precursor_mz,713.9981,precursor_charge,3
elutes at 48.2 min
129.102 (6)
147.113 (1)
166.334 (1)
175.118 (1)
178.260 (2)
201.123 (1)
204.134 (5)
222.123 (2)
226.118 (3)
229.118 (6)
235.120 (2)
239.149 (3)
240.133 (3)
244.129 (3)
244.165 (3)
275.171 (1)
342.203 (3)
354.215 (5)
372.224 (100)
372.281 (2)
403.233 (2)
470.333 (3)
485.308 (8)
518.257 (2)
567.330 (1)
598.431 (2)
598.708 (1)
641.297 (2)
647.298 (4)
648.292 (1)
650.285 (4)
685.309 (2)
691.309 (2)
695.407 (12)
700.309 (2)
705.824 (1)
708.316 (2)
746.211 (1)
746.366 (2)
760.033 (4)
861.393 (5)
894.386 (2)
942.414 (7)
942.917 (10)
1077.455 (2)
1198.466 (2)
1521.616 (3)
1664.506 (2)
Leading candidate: KQPHKAEDESEDVEDVER
Est. probability: 99%
Chemical formula: C87H138N26O37; Precursor error: +0.4 ppm; Intensity explained: 20%; Bond coverage: 9 of 17; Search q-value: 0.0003; Precursor neutral mass: 2138.972 Da; Order not fixed by the main ion series: K1-Q2, H4-K5, A6-E11, V16-E17
Peak identities: y_1 175.12 | b_2-H2O 239.15 | b_2-NH3 240.13 | b_3 354.22 | y_3 403.23 | y_4 518.26 | y_5 647.30 | p-NH3^3+ 708.32 | y_6 746.37 | y_7 861.39 | y_16^2+ 942.41 | y_16^2+ isotope 942.92 | y_13 1521.62

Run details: Conditions of this sample: organism: Saccharomyces cerevisiae. Proteins were proteolysed with trypsin. Which fragmentation method? HCD.